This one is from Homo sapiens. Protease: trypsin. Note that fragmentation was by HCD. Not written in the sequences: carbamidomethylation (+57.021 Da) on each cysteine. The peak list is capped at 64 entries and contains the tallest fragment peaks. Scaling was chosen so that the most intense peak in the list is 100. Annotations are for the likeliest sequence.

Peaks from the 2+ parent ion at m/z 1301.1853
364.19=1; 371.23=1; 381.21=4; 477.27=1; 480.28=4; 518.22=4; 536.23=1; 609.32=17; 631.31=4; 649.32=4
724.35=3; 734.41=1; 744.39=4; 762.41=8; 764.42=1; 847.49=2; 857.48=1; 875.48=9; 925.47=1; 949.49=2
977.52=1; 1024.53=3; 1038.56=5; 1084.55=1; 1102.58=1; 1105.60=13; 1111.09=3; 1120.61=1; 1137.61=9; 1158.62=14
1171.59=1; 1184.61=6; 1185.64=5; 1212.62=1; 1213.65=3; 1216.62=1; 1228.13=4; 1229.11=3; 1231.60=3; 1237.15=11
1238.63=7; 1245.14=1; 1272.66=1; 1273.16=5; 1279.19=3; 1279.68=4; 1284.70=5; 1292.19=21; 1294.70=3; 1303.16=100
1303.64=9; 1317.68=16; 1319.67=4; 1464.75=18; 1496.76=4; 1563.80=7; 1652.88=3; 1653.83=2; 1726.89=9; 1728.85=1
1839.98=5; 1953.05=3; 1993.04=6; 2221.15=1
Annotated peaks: y3-NH3 = 364.19, y3 = 381.21, internal LSYL = 477.27, y4 = 480.28, y5 = 609.32, b6-H2O = 631.31, b6 = 649.32, y6 = 724.35, a7 = 734.41, b7-H2O = 744.39, b7 = 762.41, a8 = 847.49, b8-H2O = 857.48, b8 = 875.48, y8 = 949.49, b9 = 1038.56, b19-NH3 2+ = 1102.58, y9 = 1105.60, b19 2+ = 1111.09, b10 = 1137.61, y19 2+ = 1158.62, b20 2+ = 1184.61, b21 2+ = 1228.13, b11 = 1284.70, precursor-H2O 2+ = 1292.19, y11 = 1317.68, y12 = 1464.75, b13 = 1496.76, y13 = 1563.80, b14 = 1652.88, y14 = 1726.89, y15 = 1839.98, y16 = 1953.05, b17 = 1993.04, b19 = 2221.15
Proposed sequence: LGDLSYLIYVFPDRPKDEVFSK, probability 99%
Monoisotopic mass: 2600.3526 Da | Error: +1.3 ppm | Bond coverage: 15 of 21 | Protein match: Signal transducer and activator of transcription 5A (STAT5A, P42229) | Species: Homo sapiens | Precursor neutral mass: 2600.356 Da | Residues whose order the peaks leave open: L1-D3, L4-Y6, P12-D13, P15-K16